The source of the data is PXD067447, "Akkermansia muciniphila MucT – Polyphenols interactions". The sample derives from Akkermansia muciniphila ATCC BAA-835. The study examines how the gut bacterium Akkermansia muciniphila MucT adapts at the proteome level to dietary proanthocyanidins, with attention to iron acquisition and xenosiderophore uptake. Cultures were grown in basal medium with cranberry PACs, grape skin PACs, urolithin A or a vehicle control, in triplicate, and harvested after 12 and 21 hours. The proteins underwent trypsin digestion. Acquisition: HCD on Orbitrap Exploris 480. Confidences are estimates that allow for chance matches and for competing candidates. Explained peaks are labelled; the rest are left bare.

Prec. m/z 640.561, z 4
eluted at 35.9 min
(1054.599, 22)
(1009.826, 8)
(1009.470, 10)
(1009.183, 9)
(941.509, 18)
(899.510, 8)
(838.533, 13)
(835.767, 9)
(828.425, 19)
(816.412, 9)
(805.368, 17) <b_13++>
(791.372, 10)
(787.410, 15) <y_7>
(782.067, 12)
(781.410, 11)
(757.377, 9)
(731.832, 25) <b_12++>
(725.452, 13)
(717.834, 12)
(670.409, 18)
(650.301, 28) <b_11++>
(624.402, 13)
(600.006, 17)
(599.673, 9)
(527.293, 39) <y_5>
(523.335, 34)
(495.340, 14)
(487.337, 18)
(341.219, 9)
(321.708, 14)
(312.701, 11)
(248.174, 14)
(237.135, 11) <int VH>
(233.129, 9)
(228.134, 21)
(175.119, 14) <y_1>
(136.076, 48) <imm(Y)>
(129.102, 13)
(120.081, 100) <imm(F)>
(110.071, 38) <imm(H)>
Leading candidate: RYDIDGVHLDDYFYPYPTPGR
Confidence in the match: very likely
Calculated mass: 2558.1866 Da
Backbone bonds with an ion: 6 of 20
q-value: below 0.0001
Organism: Akkermansia muciniphila
Precursor neutral mass: 2558.215 Da
Another precursor seems to contribute: VQIIGFGTFATK (2+, m/z 641.37): b_2 228.134, b_3 341.219, y_8 828.425, y_9 941.509, y_10 1054.599